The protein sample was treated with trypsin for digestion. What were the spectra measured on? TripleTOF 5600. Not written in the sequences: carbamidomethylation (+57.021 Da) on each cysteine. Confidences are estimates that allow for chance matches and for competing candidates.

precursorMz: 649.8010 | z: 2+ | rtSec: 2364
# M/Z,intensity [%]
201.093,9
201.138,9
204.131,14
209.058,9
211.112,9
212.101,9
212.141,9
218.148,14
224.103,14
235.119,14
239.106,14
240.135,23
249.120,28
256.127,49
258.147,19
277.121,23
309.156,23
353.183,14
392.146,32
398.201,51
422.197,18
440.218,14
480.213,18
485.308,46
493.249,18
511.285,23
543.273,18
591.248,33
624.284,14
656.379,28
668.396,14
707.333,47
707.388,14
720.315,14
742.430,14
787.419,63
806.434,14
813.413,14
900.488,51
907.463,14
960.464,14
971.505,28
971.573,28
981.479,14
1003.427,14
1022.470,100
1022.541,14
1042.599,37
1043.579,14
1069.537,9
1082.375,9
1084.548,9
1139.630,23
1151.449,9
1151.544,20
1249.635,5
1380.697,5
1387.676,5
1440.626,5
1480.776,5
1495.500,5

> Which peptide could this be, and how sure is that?
FEDTVVQSDMK
Posterior probability: 0.99

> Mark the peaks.
249.120 a2; 277.121 b2; 392.146 b3; 480.213 y4; 591.248 y5-17; 707.333 y6; 907.463 y8; 1003.427 b9-18; 1022.470 y9; 1151.544 y10

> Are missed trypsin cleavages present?
The peptide contains none.

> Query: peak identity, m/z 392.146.
Ion: b3. m/z: 392.146. Corresponds to the first 3 residues (FED), charge 1+.

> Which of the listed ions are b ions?
b2 and b3.

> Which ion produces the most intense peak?
The ion at m/z 1022.470 is y9, corresponding to the last 9 residues (DTVVQSDMK), charge 1+.